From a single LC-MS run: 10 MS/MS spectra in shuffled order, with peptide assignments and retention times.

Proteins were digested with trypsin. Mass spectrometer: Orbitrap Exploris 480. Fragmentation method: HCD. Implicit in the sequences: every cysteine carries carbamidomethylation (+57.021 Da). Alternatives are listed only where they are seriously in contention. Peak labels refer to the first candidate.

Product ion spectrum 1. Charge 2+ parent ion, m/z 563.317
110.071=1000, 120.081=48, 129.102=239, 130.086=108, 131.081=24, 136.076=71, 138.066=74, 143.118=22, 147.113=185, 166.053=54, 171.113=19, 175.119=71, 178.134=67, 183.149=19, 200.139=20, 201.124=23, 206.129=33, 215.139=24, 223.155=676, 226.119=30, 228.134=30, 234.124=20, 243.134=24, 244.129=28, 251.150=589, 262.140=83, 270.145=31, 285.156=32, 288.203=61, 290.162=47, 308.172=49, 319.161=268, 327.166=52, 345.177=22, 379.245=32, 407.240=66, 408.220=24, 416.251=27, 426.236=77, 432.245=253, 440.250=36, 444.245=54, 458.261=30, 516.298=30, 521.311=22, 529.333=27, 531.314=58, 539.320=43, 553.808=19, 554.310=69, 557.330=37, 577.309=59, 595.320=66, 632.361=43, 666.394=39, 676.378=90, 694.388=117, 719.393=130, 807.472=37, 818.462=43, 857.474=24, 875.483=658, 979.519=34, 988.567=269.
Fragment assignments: 110.071: imm(H); 223.155: a(2); 875.483: y(9); 251.150: b(2); 988.567: y(10); 319.161: y(3); 432.245: y(4); 129.102: y(1)-H2O; 147.113: y(1); 719.393: y(7); 694.388: b(7); 130.086: y(1)-NH3; 676.378: b(7)-H2O; 262.140: y(2); 554.310: p-H2O++; 595.320: b(6); 407.240: b(4); 577.309: b(6)-H2O; 531.314: y(5); 308.172: b(3); 290.162: b(3)-H2O; 818.462: y(8); 632.361: y(6); 666.394: a(7); 807.472: b(8); 979.519: b(10); 379.245: a(4); 244.129: y(2)-H2O; 857.474: y(9)-H2O; 201.124: TV internal; 345.177: GVST internal; 143.118: LG-CO internal; 171.113: LG internal
Leading candidate: HLGVSTVIGDK - 99%
RT (min): 48.6

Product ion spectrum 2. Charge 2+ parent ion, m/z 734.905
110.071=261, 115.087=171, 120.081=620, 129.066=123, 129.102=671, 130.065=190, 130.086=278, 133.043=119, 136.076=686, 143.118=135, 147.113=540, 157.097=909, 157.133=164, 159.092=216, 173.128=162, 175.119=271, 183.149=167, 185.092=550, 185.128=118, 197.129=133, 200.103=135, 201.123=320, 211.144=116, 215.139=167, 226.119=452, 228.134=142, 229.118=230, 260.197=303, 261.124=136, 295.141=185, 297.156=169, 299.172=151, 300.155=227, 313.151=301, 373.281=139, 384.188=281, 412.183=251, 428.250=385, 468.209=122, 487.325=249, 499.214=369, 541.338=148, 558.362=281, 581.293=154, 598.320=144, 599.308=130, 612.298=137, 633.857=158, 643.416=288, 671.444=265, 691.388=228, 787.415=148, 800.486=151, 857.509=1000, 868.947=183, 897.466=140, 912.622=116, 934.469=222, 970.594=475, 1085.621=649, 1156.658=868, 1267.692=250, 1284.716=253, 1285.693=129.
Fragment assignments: 857.509: y(8); 157.097: a(2); 1156.658: y(11); 129.102: y(1)-H2O; 1085.621: y(10); 185.092: b(2); 147.113: y(1); 970.594: y(9); 226.119: PQ internal; 499.214: b(5); 201.123: DL-CO internal; 260.197: y(2); 313.151: b(3); 558.362: y(5); 384.188: b(4); 130.086: y(1)-NH3; 671.444: y(6); 1284.716: y(12); 412.183: PQAD internal; 1267.692: y(12)-NH3; 487.325: y(4); 229.118: DL internal; 691.388: y(13)++; 300.155: ADL internal; 295.141: b(3)-H2O; 297.156: PQA internal; 157.133: LA-CO internal; 633.857: y(12)-H2O++; 800.486: y(7); 299.172: LAN internal; 541.338: y(5)-NH3; 228.134: NL internal; 373.281: y(3); 612.298: b(6); 200.103: QA internal; 185.128: LA internal
Leading candidate: SPQADLGELANLIK - 99%
RT (min): 71.4

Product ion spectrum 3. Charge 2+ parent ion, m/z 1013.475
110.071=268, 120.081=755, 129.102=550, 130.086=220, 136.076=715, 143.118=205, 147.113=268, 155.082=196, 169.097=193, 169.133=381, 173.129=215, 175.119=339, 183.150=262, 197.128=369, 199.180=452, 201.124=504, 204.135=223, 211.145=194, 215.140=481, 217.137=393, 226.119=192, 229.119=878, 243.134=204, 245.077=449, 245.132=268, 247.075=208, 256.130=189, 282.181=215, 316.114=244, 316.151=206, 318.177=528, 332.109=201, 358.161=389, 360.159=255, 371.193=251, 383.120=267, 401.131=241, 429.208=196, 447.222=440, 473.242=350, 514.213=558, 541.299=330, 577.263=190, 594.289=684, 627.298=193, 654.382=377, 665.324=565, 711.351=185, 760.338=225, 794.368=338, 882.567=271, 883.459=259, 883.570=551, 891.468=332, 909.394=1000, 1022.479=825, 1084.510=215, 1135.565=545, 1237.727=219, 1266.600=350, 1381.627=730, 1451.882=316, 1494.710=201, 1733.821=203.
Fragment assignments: 909.394: y(8); 229.119: b(2); 1022.479: y(9); 120.081: imm(F); 1381.627: y(12); 594.289: y(5); 665.324: y(6); 514.213: b(5)-H2O; 129.102: y(1)-H2O; 1135.565: y(10); 318.177: y(3); 201.124: a(2); 245.077: DE internal; 447.222: y(4); 217.137: ML-CO internal; 358.161: b(3); 1266.600: y(11); 473.242: IDML internal; 794.368: y(7); 147.113: y(1); 245.132: ML internal; 360.159: IDM internal; 316.114: DEA internal; 760.338: b(7); 204.135: y(2); 130.086: y(1)-NH3; 247.075: DM internal; 316.151: SID internal; 332.109: DES internal; 1494.710: y(13); 429.208: y(4)-H2O; 627.298: b(6)-H2O; 577.263: y(5)-NH3
Leading candidate: IDESSIDMLIDEAFENGK - 99%
RT (min): 76.5

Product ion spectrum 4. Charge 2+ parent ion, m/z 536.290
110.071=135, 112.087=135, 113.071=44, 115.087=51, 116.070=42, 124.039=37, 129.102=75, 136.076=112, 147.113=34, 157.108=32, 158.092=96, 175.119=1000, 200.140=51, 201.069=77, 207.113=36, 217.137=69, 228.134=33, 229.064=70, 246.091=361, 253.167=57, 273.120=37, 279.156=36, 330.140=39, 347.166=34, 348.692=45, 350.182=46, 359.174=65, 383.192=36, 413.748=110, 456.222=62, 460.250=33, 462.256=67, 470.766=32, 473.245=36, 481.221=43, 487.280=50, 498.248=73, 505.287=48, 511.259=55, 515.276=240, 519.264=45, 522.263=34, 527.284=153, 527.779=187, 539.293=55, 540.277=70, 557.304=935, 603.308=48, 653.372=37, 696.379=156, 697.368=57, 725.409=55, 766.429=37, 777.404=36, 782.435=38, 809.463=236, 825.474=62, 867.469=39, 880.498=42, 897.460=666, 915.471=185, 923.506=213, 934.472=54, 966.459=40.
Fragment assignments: 175.119: y(1); 557.304: y(5); 897.460: b(8); 246.091: b(2); 515.276: b(4); 809.463: y(7)-NH3; 923.506: y(8)-NH3; 527.779: p-NH3++; 696.379: y(6)-NH3; 527.284: p-H2O++; 112.087: imm(R-NH3); 413.748: y(7)++; 158.092: y(1)-NH3; 498.248: b(4)-NH3; 229.064: b(2)-NH3; 540.277: y(5)-NH3; 462.256: y(8)-NH3++; 359.174: b(3); 539.293: y(5)-H2O; 725.409: b(6); 200.140: NL-CO internal; 487.280: a(4); 348.692: y(6)-NH3++; 330.140: y(3)-NH3; 782.435: b(7); 273.120: y(2)-NH3; 383.192: PLGD internal; 279.156: y(5)++; 347.166: y(3); 460.250: y(4); 228.134: NL internal; 157.108: y(1)-H2O; 470.766: y(8)++
Leading candidate: MNLRPLGDR - 99%
RT (min): 47.0

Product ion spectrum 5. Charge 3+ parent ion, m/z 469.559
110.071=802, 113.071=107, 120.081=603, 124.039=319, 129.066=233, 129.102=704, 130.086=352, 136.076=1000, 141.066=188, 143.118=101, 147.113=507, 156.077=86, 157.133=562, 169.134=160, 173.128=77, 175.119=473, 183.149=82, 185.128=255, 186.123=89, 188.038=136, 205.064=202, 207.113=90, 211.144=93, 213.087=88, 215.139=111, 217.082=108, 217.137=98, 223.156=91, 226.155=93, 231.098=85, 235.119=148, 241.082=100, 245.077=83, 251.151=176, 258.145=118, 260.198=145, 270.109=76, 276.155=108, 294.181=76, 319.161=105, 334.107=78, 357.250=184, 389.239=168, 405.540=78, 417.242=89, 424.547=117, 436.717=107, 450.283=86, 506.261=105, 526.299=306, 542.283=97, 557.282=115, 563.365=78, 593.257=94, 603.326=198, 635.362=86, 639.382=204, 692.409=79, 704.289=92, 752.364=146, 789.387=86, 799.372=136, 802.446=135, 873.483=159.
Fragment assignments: 136.076: imm(Y); 110.071: imm(H); 129.102: y(1)-H2O; 147.113: y(1); 130.086: y(1)-NH3; 526.299: y(4); 129.066: b(2); 639.382: y(5); 389.239: y(3); 873.483: y(7); 802.446: y(6); 258.145: y(2)-H2O; 557.282: y(9)-H2O++; 276.155: y(2); 704.289: b(7)-CH4SO; 334.107: GM[Oxidation]E internal
Leading candidate: AGM[Oxidation]EEAYLHIEK - 99%
RT (min): 48.5

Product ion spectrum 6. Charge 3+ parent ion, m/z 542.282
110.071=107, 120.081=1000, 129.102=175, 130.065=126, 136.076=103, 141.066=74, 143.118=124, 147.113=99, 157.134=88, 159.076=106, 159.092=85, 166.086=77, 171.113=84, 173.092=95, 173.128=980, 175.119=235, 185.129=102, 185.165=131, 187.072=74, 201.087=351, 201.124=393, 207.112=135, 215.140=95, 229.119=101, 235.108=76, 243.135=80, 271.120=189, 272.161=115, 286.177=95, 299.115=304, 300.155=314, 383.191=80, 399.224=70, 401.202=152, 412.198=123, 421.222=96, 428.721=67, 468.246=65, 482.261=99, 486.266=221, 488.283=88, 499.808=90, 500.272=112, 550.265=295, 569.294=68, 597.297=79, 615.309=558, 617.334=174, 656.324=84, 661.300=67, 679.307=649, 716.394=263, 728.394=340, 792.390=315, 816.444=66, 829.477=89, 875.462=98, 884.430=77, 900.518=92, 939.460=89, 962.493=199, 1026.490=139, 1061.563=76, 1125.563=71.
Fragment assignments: 120.081: imm(F); 173.128: a(2); 679.307: y(5); 615.309: y(5)-CH4SO; 201.124: b(2); 201.087: AE internal; 728.394: y(6)-CH4SO; 792.390: y(6); 300.155: AEV internal; 550.265: y(4); 175.119: y(1); 486.266: y(4)-CH4SO; 962.493: y(8)-CH4SO; 401.202: b(4); 1026.490: y(8); 207.112: SF-CO internal; 272.161: b(3); 500.272: b(5); 185.129: IA internal; 229.119: EV internal; 482.261: b(5)-H2O; 875.462: y(7)-CH4SO; 421.222: y(3); 215.140: LE-CO internal; 286.177: VVS internal; 173.092: AE-CO internal; 939.460: y(7); 157.134: IA-CO internal; 243.135: LE internal; 383.191: b(4)-H2O; 1061.563: y(9)-CH4SO; 235.108: SF internal; 1125.563: y(9); 399.224: AEVV internal; 661.300: y(5)-H2O
Leading candidate: SIAEVVSFLEEM[Oxidation]VR - 99%
RT (min): 76.6

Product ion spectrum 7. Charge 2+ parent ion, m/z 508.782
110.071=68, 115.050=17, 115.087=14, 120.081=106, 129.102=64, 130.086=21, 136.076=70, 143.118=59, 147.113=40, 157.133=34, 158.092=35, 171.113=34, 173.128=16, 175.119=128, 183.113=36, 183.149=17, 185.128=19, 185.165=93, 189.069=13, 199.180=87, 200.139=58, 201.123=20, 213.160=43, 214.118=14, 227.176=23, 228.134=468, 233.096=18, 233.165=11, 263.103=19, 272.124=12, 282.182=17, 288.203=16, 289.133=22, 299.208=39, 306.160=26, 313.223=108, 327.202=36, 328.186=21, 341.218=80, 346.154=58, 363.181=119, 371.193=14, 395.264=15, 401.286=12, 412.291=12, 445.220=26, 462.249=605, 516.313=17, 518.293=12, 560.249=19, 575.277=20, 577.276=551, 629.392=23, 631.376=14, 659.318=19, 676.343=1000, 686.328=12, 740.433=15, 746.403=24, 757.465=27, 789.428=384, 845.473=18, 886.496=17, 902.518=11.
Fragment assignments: 676.343: y(6); 462.249: y(4); 577.276: y(5); 228.134: b(3); 789.428: y(7); 175.119: y(1); 363.181: y(3); 313.223: a(4); 185.165: IV-CO internal; 199.180: LI-CO internal; 341.218: b(4); 143.118: GL-CO internal; 200.139: a(3); 346.154: y(3)-NH3; 213.160: IV internal; 158.092: y(1)-NH3; 171.113: GL internal; 306.160: y(2); 445.220: y(4)-NH3; 227.176: LI internal; 289.133: y(2)-NH3; 328.186: IVD internal; 560.249: y(5)-NH3; 659.318: y(6)-NH3; 115.050: b(2); 371.193: VDVG internal; 189.069: GM internal; 272.124: DVG internal; 902.518: y(8)
Leading candidate: GGLIVDVGMR - 99%
RT (min): 59.4

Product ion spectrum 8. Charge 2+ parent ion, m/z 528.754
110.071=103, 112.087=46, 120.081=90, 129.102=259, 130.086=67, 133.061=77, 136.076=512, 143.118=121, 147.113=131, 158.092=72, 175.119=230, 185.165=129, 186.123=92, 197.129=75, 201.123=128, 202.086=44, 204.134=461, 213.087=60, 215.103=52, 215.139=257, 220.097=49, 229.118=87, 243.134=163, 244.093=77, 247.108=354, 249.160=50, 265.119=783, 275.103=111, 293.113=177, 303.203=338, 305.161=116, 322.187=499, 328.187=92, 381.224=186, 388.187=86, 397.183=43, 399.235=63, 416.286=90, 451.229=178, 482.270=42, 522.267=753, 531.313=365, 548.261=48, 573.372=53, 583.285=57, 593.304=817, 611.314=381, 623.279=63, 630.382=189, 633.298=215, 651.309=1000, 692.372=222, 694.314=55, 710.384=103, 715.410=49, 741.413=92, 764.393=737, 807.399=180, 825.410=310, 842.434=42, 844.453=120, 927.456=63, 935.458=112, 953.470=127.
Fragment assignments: 651.309: y(5); 265.119: a(2); 522.267: y(4); 764.393: y(6); 136.076: imm(Y); 322.187: y(2); 215.139: LE-CO internal; 175.119: y(1); 633.298: y(5)-H2O; 451.229: y(3); 293.113: b(2); 243.134: LE internal; 305.161: y(2)-NH3; 275.103: b(2)-H2O; 120.081: imm(F); 388.187: b(3)-H2O; 158.092: y(1)-NH3; 927.456: y(7); 112.087: imm(R-NH3)
Leading candidate: EYLEAEFR - 99%
RT (min): 54.1

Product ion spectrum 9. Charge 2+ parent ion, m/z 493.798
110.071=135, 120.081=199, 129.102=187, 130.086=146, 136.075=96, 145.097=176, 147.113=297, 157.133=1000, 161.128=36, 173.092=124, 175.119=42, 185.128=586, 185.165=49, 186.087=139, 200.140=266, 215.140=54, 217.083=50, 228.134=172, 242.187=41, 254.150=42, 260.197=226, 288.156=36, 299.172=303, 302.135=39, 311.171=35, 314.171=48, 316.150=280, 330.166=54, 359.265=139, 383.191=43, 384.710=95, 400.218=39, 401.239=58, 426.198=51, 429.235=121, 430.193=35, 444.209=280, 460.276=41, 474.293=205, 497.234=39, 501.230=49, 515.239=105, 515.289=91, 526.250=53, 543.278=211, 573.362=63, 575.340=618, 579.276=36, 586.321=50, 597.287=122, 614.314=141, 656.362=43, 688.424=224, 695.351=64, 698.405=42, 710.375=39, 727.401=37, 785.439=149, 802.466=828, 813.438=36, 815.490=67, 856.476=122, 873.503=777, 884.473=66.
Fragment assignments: 157.133: a(2); 802.466: y(7); 873.503: y(8); 575.340: y(5); 185.128: b(2); 299.172: b(3); 147.113: y(1); 316.150: TDV internal; 444.209: NITD internal; 200.140: NI-CO internal; 260.197: y(2); 688.424: y(6); 474.293: y(4); 129.102: y(1)-H2O; 228.134: NI internal; 785.439: y(7)-NH3; 130.086: y(1)-NH3; 186.087: AN internal; 359.265: y(3); 856.476: y(8)-NH3; 429.235: ITDV internal; 215.140: IT internal; 330.166: ITD internal; 217.083: TD internal; 242.187: y(2)-H2O; 710.375: b(7)-NH3; 400.218: ANIT internal; 727.401: b(7)
Leading candidate: IANITDVIK - 99%
RT (min): 58.0

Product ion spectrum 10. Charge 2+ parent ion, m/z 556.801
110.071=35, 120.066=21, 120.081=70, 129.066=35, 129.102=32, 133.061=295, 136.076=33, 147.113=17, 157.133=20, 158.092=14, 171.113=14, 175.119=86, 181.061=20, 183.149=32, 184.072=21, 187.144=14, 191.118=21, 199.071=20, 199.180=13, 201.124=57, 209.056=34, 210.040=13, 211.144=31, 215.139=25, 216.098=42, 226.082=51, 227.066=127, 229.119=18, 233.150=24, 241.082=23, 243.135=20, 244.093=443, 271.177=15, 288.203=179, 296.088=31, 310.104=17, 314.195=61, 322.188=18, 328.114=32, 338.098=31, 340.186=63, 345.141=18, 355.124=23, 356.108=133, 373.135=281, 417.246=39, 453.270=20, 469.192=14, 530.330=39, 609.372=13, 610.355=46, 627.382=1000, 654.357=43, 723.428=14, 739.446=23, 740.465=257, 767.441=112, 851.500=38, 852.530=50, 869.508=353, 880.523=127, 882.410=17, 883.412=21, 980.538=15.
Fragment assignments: 627.382: y(5); 244.093: b(2); 869.508: y(7); 373.135: b(3); 740.465: y(6); 288.203: y(2); 356.108: b(3)-NH3; 227.066: b(2)-NH3; 175.119: y(1); 340.186: ELP internal; 314.195: y(5)++; 226.082: b(2)-H2O; 610.355: y(5)-NH3; 216.098: a(2); 530.330: y(4); 417.246: y(3); 851.500: y(7)-H2O; 183.149: LP-CO internal; 211.144: LP internal; 215.139: EL-CO internal; 355.124: b(3)-H2O; 453.270: ELPL internal; 243.135: EL internal; 345.141: a(3); 980.538: y(8)-NH3; 271.177: y(2)-NH3; 158.092: y(1)-NH3; 469.192: b(4)-NH3; 609.372: y(5)-H2O
Leading candidate: DQELPLEIR - 99%
RT (min): 60.3